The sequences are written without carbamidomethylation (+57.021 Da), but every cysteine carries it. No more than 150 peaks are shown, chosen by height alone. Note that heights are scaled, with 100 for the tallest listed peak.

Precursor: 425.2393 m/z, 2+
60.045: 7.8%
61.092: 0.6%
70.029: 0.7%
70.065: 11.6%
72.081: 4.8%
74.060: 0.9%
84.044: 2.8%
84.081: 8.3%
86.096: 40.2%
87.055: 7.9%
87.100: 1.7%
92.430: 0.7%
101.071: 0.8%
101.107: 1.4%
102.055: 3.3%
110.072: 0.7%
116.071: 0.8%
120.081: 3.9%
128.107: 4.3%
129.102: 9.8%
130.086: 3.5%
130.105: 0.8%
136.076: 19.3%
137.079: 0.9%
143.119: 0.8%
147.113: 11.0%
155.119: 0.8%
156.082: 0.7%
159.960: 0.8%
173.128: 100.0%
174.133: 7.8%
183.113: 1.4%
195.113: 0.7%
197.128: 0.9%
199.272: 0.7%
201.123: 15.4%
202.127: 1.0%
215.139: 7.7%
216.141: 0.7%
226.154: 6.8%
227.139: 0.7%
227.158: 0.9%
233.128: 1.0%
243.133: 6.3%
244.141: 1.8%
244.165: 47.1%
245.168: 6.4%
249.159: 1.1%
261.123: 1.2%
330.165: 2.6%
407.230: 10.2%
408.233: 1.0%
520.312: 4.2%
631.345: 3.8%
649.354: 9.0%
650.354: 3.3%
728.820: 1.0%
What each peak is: 147.11 = y1 +K | 244.17 = y2 +P | 407.23 = y3 +Y | 520.31 = y4 +I | 649.35 = y5 +E | 201.12 = b2 +SL | 330.17 = b3 +E | 129.10 = y1-H2O | 130.09 = y1-NH3 | 226.15 = y2-H2O | 227.14 = y2-NH3 | 631.35 = y5-H2O | 183.11 = b2-H2O | 60.05 = a1 | 173.13 = a2 | 215.14 = int LE-CO | 233.13 = int YP-CO | 243.13 = int LE | 261.12 = int YP | 70.07 = imm(P) | 84.04 = imm(E-H2O) | 84.08 = imm(K-NH3) | 86.10 = imm(L/I) | 101.11 = imm(K) | 102.06 = imm(E) | 136.08 = imm(Y) | 87.10 = imm(L/I) iso1 | 130.11 = y1-H2O iso1 | 137.08 = imm(Y) iso1 | 174.13 = a2 iso1 | 202.13 = b2 iso1 | 216.14 = int LE-CO iso1 | 227.16 = y2-H2O iso1 | 245.17 = y2 iso1 | 408.23 = y3 iso1 | 650.35 = y5 iso1
Best candidate: SLEIYPK
Estimated probability: 99%
Modified residues: none
Formula: C40H64N8O12
Precursor error: -0.4 ppm
Matched intensity: 91%
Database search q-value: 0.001

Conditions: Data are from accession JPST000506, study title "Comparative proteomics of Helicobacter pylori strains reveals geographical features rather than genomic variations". Sample conditions: organism: Helicobacter pylori. Protease: trypsin.